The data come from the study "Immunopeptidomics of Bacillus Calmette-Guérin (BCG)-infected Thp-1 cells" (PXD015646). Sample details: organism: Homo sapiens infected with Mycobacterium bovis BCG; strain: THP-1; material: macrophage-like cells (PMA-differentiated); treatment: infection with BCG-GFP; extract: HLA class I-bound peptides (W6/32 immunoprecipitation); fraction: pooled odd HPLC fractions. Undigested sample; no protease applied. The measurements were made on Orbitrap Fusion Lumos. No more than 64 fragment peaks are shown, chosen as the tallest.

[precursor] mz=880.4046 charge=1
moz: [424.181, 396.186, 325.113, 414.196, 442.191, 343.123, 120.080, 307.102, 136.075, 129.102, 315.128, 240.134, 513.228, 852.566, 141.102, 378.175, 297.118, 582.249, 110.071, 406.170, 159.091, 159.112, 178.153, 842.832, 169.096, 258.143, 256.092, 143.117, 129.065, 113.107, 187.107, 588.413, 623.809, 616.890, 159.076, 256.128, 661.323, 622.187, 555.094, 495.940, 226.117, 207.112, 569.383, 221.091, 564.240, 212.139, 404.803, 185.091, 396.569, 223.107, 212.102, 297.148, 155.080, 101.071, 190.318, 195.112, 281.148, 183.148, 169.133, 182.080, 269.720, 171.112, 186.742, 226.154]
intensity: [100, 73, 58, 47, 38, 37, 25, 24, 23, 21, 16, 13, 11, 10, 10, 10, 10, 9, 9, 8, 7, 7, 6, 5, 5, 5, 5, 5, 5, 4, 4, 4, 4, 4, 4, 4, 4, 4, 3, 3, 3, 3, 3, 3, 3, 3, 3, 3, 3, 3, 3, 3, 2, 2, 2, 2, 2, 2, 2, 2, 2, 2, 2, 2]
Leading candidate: [Gln->pyro-Glu]-QGSSVASVY
Assignment confidence: 99%
Close rivals: nothing close
Molecular formula: C38H57N9O15
Calculated mass: 879.3974 Da
Precursor error: -0.1 ppm
Matched intensity: 56%
Bond coverage: 6 of 8
Protein match: Serum paraoxonase/arylesterase 2 (PON2, Q15165)
Residues the ladder does not order: Q1-S3
Annotated peaks: [(182.080, "y1"), (281.148, "y2"), (256.092, "b3"), (343.123, "b4"), (442.191, "b5"), (513.228, "b6"), (325.113, "b4-H2O"), (424.181, "b5-H2O"), (582.249, "b7-H2O"), (315.128, "a4"), (414.196, "a5"), (143.117, "internal VA-CO"), (159.076, "internal AS"), (159.112, "internal SV-CO"), (169.096, "internal SV-H2O"), (171.112, "internal VA"), (187.107, "internal SV"), (240.134, "internal SVA-H2O"), (258.143, "internal SVA"), (101.071, "imm. Q"), (136.075, "imm. Y")]